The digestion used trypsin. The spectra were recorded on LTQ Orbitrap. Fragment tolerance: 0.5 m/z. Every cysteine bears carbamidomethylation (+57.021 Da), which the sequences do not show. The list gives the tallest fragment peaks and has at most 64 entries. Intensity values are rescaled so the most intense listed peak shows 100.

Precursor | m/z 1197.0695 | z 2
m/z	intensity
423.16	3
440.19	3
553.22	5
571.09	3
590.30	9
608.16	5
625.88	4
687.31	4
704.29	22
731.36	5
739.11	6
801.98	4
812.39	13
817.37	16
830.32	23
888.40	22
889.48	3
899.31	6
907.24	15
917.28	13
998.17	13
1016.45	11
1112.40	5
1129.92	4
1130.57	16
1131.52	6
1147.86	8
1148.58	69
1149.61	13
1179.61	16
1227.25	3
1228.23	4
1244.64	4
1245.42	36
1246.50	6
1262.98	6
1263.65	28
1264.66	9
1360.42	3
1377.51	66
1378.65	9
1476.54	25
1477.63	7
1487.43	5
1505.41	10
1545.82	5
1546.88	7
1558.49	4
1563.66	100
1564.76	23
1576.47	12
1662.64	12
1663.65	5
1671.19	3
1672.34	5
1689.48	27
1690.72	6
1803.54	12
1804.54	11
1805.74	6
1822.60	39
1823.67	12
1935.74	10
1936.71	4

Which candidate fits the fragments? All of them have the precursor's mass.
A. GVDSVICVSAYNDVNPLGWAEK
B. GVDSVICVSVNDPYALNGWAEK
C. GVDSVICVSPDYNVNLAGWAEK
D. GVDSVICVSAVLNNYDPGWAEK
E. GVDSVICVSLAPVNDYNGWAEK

B, peptide GVDSVICVSVNDPYALNGWAEK. Ion matches (b and y): 13 for A, 24 for B, 16 for C, 14 for D and 14 for E.

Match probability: 0.99
Fragment matches:
b5-H2O: 440.19
b6-H2O: 553.22
b6: 571.09
y5: 590.30
y6-NH3: 687.31
y6: 704.29
b7: 731.36
y13 2+: 739.11
b8-H2O: 812.39
y7: 817.37
b8: 830.32
y8: 888.40
b9-H2O: 899.31
b9: 917.28
b10-H2O: 998.17
b10: 1016.45
b11-H2O: 1112.40
b11: 1130.57
y10: 1148.58
y10 13C: 1149.61
b12: 1245.42
y11: 1263.65
y11 13C: 1264.66
y12-NH3: 1360.42
y12: 1377.51
y12 13C: 1378.65
y13: 1476.54
b14-H2O: 1487.43
b14: 1505.41
y14-H2O: 1545.82
b15-H2O: 1558.49
y14: 1563.66
y14 13C: 1564.76
b15: 1576.47
y15: 1662.64
y15 13C: 1663.65
b16: 1689.48
b17: 1803.54
b17 13C: 1804.54
y16: 1822.60
y16 13C: 1823.67
y17: 1935.74
y17 13C: 1936.71